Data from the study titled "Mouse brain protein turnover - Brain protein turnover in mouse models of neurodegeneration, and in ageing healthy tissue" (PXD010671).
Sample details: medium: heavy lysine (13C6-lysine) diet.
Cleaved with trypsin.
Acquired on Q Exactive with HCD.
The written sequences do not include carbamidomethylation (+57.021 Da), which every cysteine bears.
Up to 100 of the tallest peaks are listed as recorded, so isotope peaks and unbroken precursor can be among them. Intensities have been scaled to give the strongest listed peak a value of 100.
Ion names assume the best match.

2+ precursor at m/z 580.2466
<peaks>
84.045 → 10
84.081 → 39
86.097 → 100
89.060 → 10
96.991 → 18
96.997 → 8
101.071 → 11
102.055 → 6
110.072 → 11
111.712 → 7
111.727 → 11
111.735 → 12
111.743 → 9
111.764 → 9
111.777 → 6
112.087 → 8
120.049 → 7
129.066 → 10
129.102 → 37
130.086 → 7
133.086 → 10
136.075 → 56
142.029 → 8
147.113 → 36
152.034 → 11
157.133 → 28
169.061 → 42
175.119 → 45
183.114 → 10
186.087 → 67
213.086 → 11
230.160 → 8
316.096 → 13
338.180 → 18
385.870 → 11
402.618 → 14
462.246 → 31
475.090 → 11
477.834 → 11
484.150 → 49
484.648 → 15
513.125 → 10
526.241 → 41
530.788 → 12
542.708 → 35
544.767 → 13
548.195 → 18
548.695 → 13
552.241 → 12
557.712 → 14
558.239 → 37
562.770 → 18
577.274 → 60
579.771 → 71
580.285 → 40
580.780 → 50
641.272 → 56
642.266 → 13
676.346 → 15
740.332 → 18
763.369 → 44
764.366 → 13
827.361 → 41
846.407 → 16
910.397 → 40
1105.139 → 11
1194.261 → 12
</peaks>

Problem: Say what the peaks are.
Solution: immonium Q-NH3 84.045, immonium Q 101.071, immonium R-NH3 112.087, b2-NH3 169.061, y1 175.119, b2 186.087, b3-NH3 316.096, y4-CH4SO 462.246, y4 526.241, y5-CH4SO 577.274, y5 641.272, y6 740.332, y7-CH4SO 763.369, y7-CH4SO M+1 764.366, y7 827.361

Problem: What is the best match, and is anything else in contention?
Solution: GQM[+15.9949]SVDGFM[+15.9949]R [confident]

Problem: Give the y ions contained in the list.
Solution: y1, y4, y5, y6 and y7.